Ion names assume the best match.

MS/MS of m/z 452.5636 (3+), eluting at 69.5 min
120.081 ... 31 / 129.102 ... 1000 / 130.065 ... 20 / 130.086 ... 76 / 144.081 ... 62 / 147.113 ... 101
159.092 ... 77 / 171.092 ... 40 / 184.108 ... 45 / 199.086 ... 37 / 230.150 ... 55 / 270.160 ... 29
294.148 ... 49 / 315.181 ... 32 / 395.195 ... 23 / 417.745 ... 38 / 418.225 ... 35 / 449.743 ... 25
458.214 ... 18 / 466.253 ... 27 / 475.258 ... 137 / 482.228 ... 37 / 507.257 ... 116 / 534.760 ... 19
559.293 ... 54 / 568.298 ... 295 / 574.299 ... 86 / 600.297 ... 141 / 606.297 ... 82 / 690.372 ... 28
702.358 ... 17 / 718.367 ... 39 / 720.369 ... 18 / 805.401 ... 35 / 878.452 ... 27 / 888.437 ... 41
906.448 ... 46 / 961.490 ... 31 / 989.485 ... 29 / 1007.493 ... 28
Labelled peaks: y1 +K (147.113), y2 +M(ox) (294.148), y3 +T (395.195), y4 +S (482.228), y7^2 +RFL (449.743), y8^2 +D (507.257), y9^2 +W (600.297), b7 (961.490), y1-NH3 (130.086), y2-CH4SO (230.150), y7-CH4SO^2 (417.745), y8-CH4SO^2 (475.258), y9-CH4SO^2 (568.298), a1 (129.102), a2 (315.181), internal WDR (458.214), Imm-F (120.081), Imm-W (159.092)
Assignment: (cam)-VWDRFLSTM(ox)K, 85%
Modifications: carbamidomethylation on the N-terminus and oxidation on M9
Formula: C61H94N16O17S
Theoretical neutral mass: 1354.6704 Da
Error: -1.0 ppm
Bonds covered: 7 of 9
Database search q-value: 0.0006
Stretches of unproven order: R4-L6

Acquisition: Proteolytic enzyme: trypsin. The spectra come from Orbitrap Exploris 480, and fragmentation was by HCD.